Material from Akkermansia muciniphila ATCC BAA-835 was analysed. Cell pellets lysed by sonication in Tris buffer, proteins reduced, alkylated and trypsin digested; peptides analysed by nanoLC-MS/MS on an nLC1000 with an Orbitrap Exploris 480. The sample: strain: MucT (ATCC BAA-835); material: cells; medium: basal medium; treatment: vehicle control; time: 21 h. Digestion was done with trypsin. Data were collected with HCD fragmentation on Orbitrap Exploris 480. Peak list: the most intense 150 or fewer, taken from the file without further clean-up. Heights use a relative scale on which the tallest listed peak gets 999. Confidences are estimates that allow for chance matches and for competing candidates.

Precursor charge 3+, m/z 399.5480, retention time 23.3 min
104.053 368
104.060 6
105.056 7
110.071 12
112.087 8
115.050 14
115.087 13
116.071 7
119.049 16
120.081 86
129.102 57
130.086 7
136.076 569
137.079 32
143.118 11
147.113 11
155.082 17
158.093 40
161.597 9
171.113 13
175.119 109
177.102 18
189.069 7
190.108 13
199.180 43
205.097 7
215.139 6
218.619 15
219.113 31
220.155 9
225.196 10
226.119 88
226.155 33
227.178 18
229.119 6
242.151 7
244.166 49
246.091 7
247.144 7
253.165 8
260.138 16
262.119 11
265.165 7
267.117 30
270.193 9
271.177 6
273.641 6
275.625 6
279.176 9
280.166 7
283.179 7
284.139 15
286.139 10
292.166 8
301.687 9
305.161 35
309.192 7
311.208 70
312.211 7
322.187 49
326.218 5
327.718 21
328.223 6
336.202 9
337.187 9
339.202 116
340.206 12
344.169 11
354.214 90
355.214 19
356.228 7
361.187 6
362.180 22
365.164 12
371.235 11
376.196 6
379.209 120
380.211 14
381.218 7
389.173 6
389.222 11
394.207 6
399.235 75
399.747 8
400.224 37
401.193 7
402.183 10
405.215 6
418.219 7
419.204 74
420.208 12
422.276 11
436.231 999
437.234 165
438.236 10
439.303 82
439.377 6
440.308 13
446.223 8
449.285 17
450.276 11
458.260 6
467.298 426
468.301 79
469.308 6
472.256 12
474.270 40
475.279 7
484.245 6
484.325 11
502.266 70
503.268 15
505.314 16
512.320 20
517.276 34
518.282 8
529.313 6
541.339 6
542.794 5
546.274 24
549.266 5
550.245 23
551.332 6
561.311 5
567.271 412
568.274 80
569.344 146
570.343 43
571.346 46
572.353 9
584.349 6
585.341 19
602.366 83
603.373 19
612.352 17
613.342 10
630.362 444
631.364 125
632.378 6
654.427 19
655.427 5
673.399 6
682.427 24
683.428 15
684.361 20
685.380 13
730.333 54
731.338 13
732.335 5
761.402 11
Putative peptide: KPGAIYMGGFR
Match confidence: 99%
Competing matches: none in contention
Chemical formula: C55H85N15O13S
Calculated monoisotopic mass: 1195.6172 Da
Precursor error: +4.1 ppm
Cleavages seen: 9 of 10
Species: Akkermansia muciniphila
Annotation:
ion	m/z
y(1)	175.12
y(2)	322.19
y(2)++	161.60
y(3)	379.21
y(3)++	190.11
y(4)	436.23
y(4)++	218.62
y(5)	567.27
y(5)++	284.14
y(6)	730.33
b(2)	226.16
b(3)	283.18
b(4)	354.21
b(5)	467.30
b(6)	630.36
b(7)	761.40
y(1)-NH3	158.09
y(2)-NH3	305.16
y(3)-NH3	362.18
y(4)-H2O	418.22
y(4)-NH3	419.20
y(5)-NH3	550.25
y(5)-NH3++	275.63
b(3)-H2O	265.17
b(4)-H2O	336.20
b(4)-NH3	337.19
b(5)-H2O	449.29
b(5)-NH3	450.28
b(6)-H2O	612.35
a(4)	326.22
a(5)	439.30
a(6)	602.37
internal-GG	115.05
internal-PG	155.08
internal-GF-CO	177.10
internal-MG	189.07
internal-GF	205.10
internal-PGA	226.12
internal-GAI	242.15
internal-MGG	246.09
internal-GGF	262.12
internal-PGAI	339.20
internal-GAIY	405.22
internal-PGAIY	502.27
M immonium	104.05
R-NH3 immonium	112.09
F immonium	120.08
Y immonium	136.08
M immonium M+1	105.06
Y immonium M+1	137.08
internal-PGAI M+1	340.21
b(4) M+1	355.21
y(3) M+1	380.21
y(3) M+2	381.22
y(4)-NH3 M+1	420.21
y(4) M+1	437.23
y(4) M+2	438.24
a(5) M+1	440.31
b(5) M+1	468.30
b(5) M+2	469.31
internal-PGAIY M+1	503.27
y(5) M+1	568.27
a(6) M+1	603.37
b(6) M+1	631.36
y(6) M+1	731.34